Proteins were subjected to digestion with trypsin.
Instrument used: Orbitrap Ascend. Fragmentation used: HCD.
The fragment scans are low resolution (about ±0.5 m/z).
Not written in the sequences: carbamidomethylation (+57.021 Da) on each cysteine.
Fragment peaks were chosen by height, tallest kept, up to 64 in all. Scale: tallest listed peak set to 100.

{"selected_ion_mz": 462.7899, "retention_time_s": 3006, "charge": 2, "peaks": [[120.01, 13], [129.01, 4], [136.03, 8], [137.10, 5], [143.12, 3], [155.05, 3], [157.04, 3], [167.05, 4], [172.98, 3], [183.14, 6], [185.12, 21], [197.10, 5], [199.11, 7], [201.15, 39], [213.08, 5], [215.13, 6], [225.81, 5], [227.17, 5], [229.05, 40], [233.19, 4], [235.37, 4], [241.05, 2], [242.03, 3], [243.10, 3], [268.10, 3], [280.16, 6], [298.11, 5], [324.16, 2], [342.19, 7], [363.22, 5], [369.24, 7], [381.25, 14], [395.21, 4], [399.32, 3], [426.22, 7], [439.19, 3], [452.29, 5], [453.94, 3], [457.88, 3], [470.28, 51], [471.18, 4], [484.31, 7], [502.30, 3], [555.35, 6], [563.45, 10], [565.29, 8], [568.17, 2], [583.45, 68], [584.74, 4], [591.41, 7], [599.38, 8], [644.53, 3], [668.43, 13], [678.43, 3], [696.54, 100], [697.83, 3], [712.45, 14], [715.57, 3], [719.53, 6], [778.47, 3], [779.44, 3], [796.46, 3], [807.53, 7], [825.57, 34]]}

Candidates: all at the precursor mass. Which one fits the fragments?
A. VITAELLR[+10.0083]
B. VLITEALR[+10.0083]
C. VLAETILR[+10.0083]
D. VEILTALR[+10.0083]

D

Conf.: firm, 99%
Peak labels: 185.12 = y1, 201.15 = a2, 229.05 = b2, 280.16 = y2-H2O, 298.11 = y2, 324.16 = b3-H2O, 342.19 = b3, 369.24 = y3, 452.29 = y4-H2O, 470.28 = y4, 471.18 = y4 13C, 583.45 = y5, 599.38 = a6, 678.43 = y6-H2O, 696.54 = y6, 712.45 = a7, 807.53 = y7-H2O, 825.57 = y7